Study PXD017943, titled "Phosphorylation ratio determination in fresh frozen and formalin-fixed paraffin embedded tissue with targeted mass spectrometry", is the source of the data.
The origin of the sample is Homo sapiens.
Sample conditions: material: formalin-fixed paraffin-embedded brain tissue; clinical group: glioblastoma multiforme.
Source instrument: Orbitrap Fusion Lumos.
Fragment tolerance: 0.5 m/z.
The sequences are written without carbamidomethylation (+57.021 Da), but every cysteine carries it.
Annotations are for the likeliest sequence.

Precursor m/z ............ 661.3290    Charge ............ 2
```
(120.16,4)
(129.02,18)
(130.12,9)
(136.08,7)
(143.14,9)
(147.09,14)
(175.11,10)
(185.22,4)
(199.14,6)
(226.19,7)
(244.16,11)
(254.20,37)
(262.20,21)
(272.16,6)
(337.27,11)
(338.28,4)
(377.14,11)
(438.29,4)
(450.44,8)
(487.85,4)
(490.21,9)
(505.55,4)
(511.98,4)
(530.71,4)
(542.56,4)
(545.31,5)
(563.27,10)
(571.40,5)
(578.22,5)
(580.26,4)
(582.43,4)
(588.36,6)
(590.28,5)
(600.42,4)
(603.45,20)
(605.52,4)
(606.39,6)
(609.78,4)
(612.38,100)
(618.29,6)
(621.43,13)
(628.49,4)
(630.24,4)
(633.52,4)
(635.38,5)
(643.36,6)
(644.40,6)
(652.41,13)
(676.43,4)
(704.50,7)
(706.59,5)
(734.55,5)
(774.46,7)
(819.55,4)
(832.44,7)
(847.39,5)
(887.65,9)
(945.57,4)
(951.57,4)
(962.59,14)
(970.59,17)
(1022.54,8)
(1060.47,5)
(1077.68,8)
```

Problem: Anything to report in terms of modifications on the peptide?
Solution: Yes. Modification list: phosphorylation on T3.

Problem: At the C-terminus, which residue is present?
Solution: Lysine, i.e. K.

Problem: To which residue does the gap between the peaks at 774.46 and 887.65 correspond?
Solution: The interval measures 113.19 and matches leucine or isoleucine (L/I), residue mass 113.08.

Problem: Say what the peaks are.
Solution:
147.09 y1+ +K
262.20 y2+ +D
377.14 y3+ +D
490.21 y4+ +L
618.29 y5+ +Q
774.46 y7+ +GV
887.65 y8+ +L
254.20 b2+ +RP
704.50 b6+
832.44 b7+ +Q
945.57 b8+ +L
1060.47 b9+ +D
244.16 y2-H2O+
600.42 y5-H2O+
970.59 y9-H3PO4+
337.27 b3-H3PO4+
450.44 b4-H3PO4+
606.39 b6-H3PO4+
734.55 b7-H3PO4+
962.59 b9-H3PO4+
1077.68 b10-H3PO4+
226.19 a2+
676.43 a6+
129.02 a1+ or y1-H2O+
612.38 p-H3PO4++
652.41 p-H2O++

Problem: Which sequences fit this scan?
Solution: RPT[Phospho]LGVQLDDK (very strong)